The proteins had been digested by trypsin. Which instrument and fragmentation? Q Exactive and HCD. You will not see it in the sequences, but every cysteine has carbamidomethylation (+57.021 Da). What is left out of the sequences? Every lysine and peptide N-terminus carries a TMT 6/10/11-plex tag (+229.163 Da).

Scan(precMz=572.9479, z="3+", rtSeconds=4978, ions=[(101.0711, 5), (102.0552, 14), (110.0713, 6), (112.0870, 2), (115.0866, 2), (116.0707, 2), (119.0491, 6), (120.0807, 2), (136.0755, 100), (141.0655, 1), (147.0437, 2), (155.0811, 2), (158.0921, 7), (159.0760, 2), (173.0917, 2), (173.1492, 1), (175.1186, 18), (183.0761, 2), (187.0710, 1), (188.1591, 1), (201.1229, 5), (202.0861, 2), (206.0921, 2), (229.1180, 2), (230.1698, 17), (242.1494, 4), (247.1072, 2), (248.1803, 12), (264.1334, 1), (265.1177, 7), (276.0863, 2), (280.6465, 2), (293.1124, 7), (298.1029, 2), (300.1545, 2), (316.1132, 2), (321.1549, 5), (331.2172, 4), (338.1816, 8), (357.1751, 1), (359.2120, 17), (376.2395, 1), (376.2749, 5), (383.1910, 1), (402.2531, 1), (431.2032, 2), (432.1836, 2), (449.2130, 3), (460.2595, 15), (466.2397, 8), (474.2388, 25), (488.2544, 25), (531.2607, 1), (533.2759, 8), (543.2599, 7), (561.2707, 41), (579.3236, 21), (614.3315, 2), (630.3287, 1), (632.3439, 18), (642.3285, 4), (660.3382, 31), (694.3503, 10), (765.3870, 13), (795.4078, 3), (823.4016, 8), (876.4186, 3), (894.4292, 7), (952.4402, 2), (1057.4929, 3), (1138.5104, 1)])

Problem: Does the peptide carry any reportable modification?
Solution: No modification to report.

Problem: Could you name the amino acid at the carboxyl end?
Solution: R (arginine).

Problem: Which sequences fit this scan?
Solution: EDSVYEADLQYR
Posterior probability: 0.99

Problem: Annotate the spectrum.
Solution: 101.0711 [imm(Q)], 102.0552 [imm(E)], 112.0870 [imm(R-17)], 136.0755 [imm(Y)], 158.0921 [y1-17], 159.0760 [internal-AD-28], 175.1186 [y1], 187.0710 [internal-AD], 201.1229 [internal-DL-28], 229.1180 [internal-DL], 230.1698 [intact tag], 242.1494 [internal-LQ], 265.1177 [internal-YE-28], 293.1124 [internal-YE], 298.1029 [internal-EAD-18], 300.1545 [internal-ADL], 316.1132 [internal-EAD], 321.1549 [y2-17], 331.2172 [a1], 338.1816 [y2], 357.1751 [internal-DLQ], 359.2120 [b1], 449.2130 [y3-17], 466.2397 [y3], 474.2388 [b2], 533.2759 [a3], 543.2599 [b3-18], 561.2707 [b3], 579.3236 [y4], 632.3439 [a4], 642.3285 [b4-18], 660.3382 [b4], 694.3503 [y5], 765.3870 [y6], 795.4078 [a5], 823.4016 [b5], 876.4186 [y7-18], 894.4292 [y7], 952.4402 [b6], 1057.4929 [y8], 1138.5104 [b8]

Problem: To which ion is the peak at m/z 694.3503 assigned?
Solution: Peak m/z 694.3503 -> y5: the last 5 residues (DLQYR), charge 1+.

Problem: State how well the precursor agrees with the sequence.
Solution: The calculated m/z comes out at 572.9475, for an error of +0.8 ppm.